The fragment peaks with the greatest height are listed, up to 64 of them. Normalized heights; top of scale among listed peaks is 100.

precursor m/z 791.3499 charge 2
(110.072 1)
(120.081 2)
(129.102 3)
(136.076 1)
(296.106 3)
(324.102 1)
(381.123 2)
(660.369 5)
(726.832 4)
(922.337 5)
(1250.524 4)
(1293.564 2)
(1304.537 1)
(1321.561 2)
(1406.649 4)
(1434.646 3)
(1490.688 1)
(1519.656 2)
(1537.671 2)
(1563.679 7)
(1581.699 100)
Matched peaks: 660.37 y6, 324.10 b2 +C[Carbamidomethyl]Y, 381.12 b3 +G, 922.34 b8, 1250.52 b11 +ATR, 1321.56 b12 +A, 1434.65 b13 +I, 1304.54 b12-NH3, 296.11 a2, 1293.56 a12, 1406.65 a13, 1581.70 parent, 136.08 immonium Y
Hits: {"C[Carbamidomethyl]YGYALGDATRAIE with a sodium ion in place of a proton (+21.982 Da) (unlocalised)": "40%", "other": "60%"}
Precursor neutral mass: 1580.685 Da

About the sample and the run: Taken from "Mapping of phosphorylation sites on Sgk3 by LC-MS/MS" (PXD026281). Organism: Homo sapiens. Proteins were proteolysed with Glu-C. Instrument used: Q Exactive. Note that fragments of known charge are reported as if singly charged.